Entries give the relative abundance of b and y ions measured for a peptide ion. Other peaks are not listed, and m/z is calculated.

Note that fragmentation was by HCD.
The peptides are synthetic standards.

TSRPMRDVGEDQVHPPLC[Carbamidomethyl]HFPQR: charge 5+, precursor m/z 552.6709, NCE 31
175.119: 18 (y1)
189.087: 2 (b2)
200.619: 8 (y3(2+))
274.153: 7 (y4(2+))
282.141: 2 (b7(3+))
303.178: 4 (y2)
342.682: 6 (y5(2+))
345.188: 3 (b3)
365.195: 4 (b6(2+))
384.531: 10 (y9(3+))
400.230: 100 (y3)
422.708: 6 (b7(2+))
430.217: 4 (y10(3+))
472.243: 2 (b8(2+))
479.240: 4 (y7(2+))
500.753: 2 (b9(2+))
527.766: 21 (y8(2+))
536.923: 11 (b14(3+))
544.268: 13 (y13(3+))
547.299: 36 (y4)
565.275: 5 (b10(2+))
569.274: 7 (b15(3+))
573.281: 2 (b5)
576.293: 73 (y9(2+))
606.290: 5 (y15(3+))
622.788: 37 (b11(2+))
639.313: 28 (y16(3+))
639.320: 28 (b17(3+))
644.822: 5 (y10(2+))
684.358: 12 (y5)
686.817: 40 (b12(2+))
692.663: 42 (b18(3+))
729.689: 14 (y18(3+))
736.352: 37 (b13(2+))
738.349: 17 (b19(3+))
758.385: 3 (y12(2+))
773.369: 3 (y19(3+))
787.372: 2 (b20(3+))
804.881: 42 (b14(2+))
844.388: 5 (y6)
844.409: 5 (b7)
957.472: 3 (y7)
958.476: 3 (b17(2+))
1054.525: 4 (y8)

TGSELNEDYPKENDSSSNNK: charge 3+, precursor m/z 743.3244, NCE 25
131.081: 10 (y2(2+))
147.113: 4 (y1)
159.076: 34 (b2)
246.108: 13 (b3)
261.156: 4 (y2)
375.151: 23 (b4)
488.235: 15 (b5)
561.755: 5 (y10(2+))
602.278: 4 (b6)
610.281: 46 (y11(2+))
636.295: 13 (y6)
691.813: 41 (y12(2+))
731.321: 20 (b7)
749.326: 44 (y13(2+))
813.848: 33 (y14(2+))
846.348: 6 (b8)
865.365: 5 (y8)
870.869: 100 (y15(2+))
927.411: 75 (y16(2+))
991.932: 34 (y17(2+))
994.407: 10 (y9)
1009.411: 6 (b9)
1035.448: 47 (y18(2+))
1063.959: 17 (y19(2+))
1219.555: 10 (y11)

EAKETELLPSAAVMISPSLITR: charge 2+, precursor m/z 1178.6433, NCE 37
175.119: 8 (y1)
329.182: 5 (b3)
389.251: 2 (y3)
458.225: 9 (b4)
559.272: 5 (b5)
686.420: 10 (y6)
688.315: 4 (b6)
773.452: 8 (y7)
801.399: 3 (b7)
886.536: 4 (y8)
1017.576: 6 (y9)
1116.645: 3 (y10)
1187.682: 7 (y11)
1258.719: 6 (y12)
1345.751: 5 (y13)
1442.804: 100 (y14)
1555.888: 14 (y15)
1668.972: 5 (y16)
1899.062: 2 (y18)

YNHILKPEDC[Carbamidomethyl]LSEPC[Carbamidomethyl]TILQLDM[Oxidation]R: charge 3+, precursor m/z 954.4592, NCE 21
175.119: 4 (y1)
322.154: 12 (y2)
415.172: 7 (b3)
437.181: 14 (y3)
528.257: 12 (b4)
550.265: 11 (y4)
631.815: 100 (y10(2+))
635.798: 3 (b10(2+))
641.341: 14 (b5)
678.324: 25 (y5)
692.340: 17 (b11(2+))
696.336: 8 (y11(2+))
735.856: 13 (b12(2+))
739.853: 5 (y12(2+))
769.436: 8 (b6)
791.408: 50 (y6)
796.395: 3 (y13(2+))
800.377: 87 (b13(2+))
848.904: 5 (b14(2+))
904.492: 8 (y7)
928.919: 9 (b15(2+))
979.443: 12 (b16(2+))
1005.540: 8 (y8)
1035.985: 19 (b17(2+))
1046.971: 11 (y17(2+))
1092.527: 22 (b18(2+))
1110.558: 3 (b9)
1111.019: 7 (y18(2+))
1156.556: 15 (b19(2+))
1165.570: 3 (y9)
1167.561: 12 (y19(2+))
1213.098: 8 (b20(2+))
1262.623: 74 (y10)
1270.589: 7 (b10)
1270.612: 7 (b21(2+))
1383.673: 3 (b11)
1470.705: 4 (b12)
1478.698: 6 (y12)
1599.747: 32 (b13)

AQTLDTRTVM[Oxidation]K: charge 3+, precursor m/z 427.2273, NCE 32
147.113: 22 (y1)
200.103: 48 (b2)
294.148: 16 (y2)
301.151: 5 (b3)
376.210: 100 (y6(2+))
393.217: 3 (y3)
433.724: 33 (y7(2+))
490.266: 30 (y8(2+))
494.264: 3 (y4)
540.790: 97 (y9(2+))
604.819: 5 (y10(2+))
751.413: 11 (y6)
866.440: 29 (y7)
979.524: 5 (y8)

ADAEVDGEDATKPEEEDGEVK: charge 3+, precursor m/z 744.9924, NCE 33
147.113: 24 (y1)
187.071: 50 (b2)
246.181: 25 (y2)
258.108: 36 (b3)
387.151: 19 (b4)
432.245: 21 (y4)
486.219: 5 (b5)
516.230: 8 (y9(2+))
547.272: 11 (y5)
666.320: 9 (y12(2+))
676.315: 8 (y6)
723.833: 11 (y13(2+))
805.357: 8 (y7)
816.865: 24 (y15(2+))
874.379: 28 (y16(2+))
923.913: 21 (y17(2+))
988.434: 11 (y18(2+))
1023.953: 7 (y19(2+))
1031.453: 100 (y9)
1159.548: 12 (y10)
1331.633: 6 (y12)

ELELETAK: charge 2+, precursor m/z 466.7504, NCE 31
147.113: 42 (y1)
218.150: 18 (y2)
243.134: 25 (b2)
319.198: 65 (y3)
345.687: 2 (y6(2+))
372.177: 3 (b3)
402.229: 3 (y7(2+))
448.240: 76 (y4)
561.324: 100 (y5)
690.367: 95 (y6)
803.451: 9 (y7)

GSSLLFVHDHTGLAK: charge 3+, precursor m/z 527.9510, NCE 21
145.061: 17 (b2)
147.113: 3 (y1)
218.150: 2 (y2)
232.093: 4 (b3)
313.685: 2 (y6(2+))
345.177: 10 (b4)
388.255: 1 (y4)
439.728: 9 (y8(2+))
458.261: 7 (b5)
489.262: 10 (y9(2+))
562.796: 69 (y10(2+))
619.338: 100 (y11(2+))
675.880: 42 (y12(2+))
718.370: 4 (b14(2+))
719.396: 89 (y13(2+))
878.448: 2 (y8)